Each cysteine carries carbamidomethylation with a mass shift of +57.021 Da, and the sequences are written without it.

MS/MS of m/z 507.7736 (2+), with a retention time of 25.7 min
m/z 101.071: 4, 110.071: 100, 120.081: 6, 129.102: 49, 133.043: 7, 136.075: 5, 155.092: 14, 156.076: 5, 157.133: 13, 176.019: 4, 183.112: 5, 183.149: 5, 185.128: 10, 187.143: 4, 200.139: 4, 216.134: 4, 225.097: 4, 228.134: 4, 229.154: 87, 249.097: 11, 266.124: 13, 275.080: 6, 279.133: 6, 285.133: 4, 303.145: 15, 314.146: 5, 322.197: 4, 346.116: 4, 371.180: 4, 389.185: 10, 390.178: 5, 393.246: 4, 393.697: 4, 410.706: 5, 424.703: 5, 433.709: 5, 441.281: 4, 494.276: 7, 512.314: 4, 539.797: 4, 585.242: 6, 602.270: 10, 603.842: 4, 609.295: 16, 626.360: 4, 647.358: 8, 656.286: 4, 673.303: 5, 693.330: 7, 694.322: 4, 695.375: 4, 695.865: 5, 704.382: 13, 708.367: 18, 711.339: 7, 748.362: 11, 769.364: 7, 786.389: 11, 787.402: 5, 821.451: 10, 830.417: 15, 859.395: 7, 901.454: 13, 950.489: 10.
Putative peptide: IAKQANCPL
ID confidence: 0.99
Modifications: only the fixed ones; Molecular formula: C43H75N13O13S; Calculated mass: 1013.5328 Da; Backbone bonds with an ion: 6 of 8; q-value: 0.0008; Measured neutral mass: 1013.533 Da
Assignments: 229.154 = y2, 830.417 = y7, 901.454 = y8, 157.133 = a2, 786.389 = b7, 389.185 = y3, 185.128 = b2, 769.364 = b7-NH3, 133.043 = imm C(cam), 314.146 = int(QAN), 433.709 = b8-NH3++, 441.281 = b4, 512.314 = b5, 346.116 = int(ANC), 626.360 = b6, 393.697 = b7++, 101.071 = imm Q

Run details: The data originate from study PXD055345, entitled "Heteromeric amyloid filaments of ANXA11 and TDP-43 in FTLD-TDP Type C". Sample source (organism): Homo sapiens. Sample details: material: prefrontal cortex, sarkosyl-insoluble filament extract; clinical group: FTLD-TDP type C; extract: sarkosyl-insoluble, chymotrypsin digest; fraction: 2. Proteolytic enzyme: chymotrypsin. Tandem mass spectra were obtained on Q Exactive Plus by means of HCD fragmentation.